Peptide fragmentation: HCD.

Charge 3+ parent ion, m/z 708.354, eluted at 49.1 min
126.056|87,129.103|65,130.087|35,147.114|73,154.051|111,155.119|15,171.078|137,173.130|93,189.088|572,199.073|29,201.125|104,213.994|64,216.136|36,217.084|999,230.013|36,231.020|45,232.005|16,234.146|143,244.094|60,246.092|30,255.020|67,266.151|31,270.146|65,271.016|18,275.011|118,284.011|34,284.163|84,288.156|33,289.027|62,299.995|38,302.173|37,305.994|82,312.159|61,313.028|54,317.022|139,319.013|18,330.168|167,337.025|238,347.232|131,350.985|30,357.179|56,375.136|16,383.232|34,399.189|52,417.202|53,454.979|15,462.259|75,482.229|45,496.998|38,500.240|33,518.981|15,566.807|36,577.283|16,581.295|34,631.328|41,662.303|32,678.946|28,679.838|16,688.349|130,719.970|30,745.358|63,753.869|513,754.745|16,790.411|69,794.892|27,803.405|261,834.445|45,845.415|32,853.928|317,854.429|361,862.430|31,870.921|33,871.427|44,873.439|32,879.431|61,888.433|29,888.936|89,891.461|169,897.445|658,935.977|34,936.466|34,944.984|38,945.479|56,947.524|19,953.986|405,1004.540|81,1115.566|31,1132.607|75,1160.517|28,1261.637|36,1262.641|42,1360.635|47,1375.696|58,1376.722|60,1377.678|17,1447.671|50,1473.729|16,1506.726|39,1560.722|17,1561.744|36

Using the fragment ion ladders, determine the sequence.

Charge 3+ and m/z 708.354 put the neutral mass of the precursor at 2122.040 Da.

y ions read from the C-terminal end; the starting point is water plus a proton (19.018):
y1 147.114: +128.096 = K
y2 234.146: +87.032 = S
y3 347.232: +113.086 = L/I
y4 462.259: +115.027 = D
y5 577.283: +115.024 = D
y7 790.411: +213.128 = a gap, perhaps G + R, or N + V
y8 891.461: +101.050 = T
y9 1004.540: +113.079 = L/I
y10 1132.607: +128.067 = Q
y11 1261.637: +129.030 = E
y12 1375.696: +114.059 = N
y13 1506.726: +131.030 = M
Final y -> MH+: 616.32 = an unread stretch

b series, N-terminal residue first, counted from a proton (1.007):
b2 217.084: +216.077 = a gap, perhaps D + T, or E + S
b3 330.168: +113.084 = L/I
b4 417.202: +87.034 = S

Given the precursor mass, the b ion at 417.202 and the y ion at 1506.726 break bonds that are 200.13 apart: a gap, perhaps L/I + S, or T + V

That gives [216.077]LS[200.13]MNEQLT[213.128]DDLSK; these steps do not settle the rest. L is written for L/I.

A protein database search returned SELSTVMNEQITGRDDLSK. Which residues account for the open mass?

216.077: SE, 216.075 by calculation
200.13: TV, 200.116 by calculation
213.128: GR, 213.123 by calculation
The peptide's calculated mass is 2122.021 Da.

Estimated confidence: 99%
Assignments: y1+ +K (147.114), y2+ +S (234.146), y3+ +L (347.232), y4+ +D (462.259), y5+ +D (577.283), y7+ +GR (790.411), y8+ +T (891.461), y9+ +I (1004.540), y10+ +Q (1132.607), y10++ (566.807), y11+ +E (1261.637), y11++ (631.328), y12+ +N (1375.696), y12++ (688.349), y13+ +M (1506.726), y13++ (753.869), y14++ +V (803.405), y15++ +T (853.928), y16++ +S (897.445), y17++ +L (953.986), b2+ +SE (217.084), b3+ +L (330.168), b4+ +S (417.202), y1-H2O+ (129.103), y1-NH3+ (130.087), y2-H2O+ (216.136), y12-NH3++ (679.838), y13-NH3++ (745.358), y14-NH3++ (794.892), y15-NH3++ (845.415), y16-H2O++ (888.433), y16-NH3++ (888.936), y17-H2O++ (944.984), y17-NH3++ (945.479), b2-H2O+ (199.073), b3-H2O+ (312.159), b4-H2O+ (399.189), b5-H2O+ (500.240), a2+ (189.088), a3+ (302.173), int(LS-CO) (173.130), int(LS) (201.125), int(NE) (244.094), int(MN) (246.092), int(STV-H2O) (270.146), int(STV) (288.156), int(MNE) (375.136), y15++ isotope (854.429), y11+ isotope (1262.641)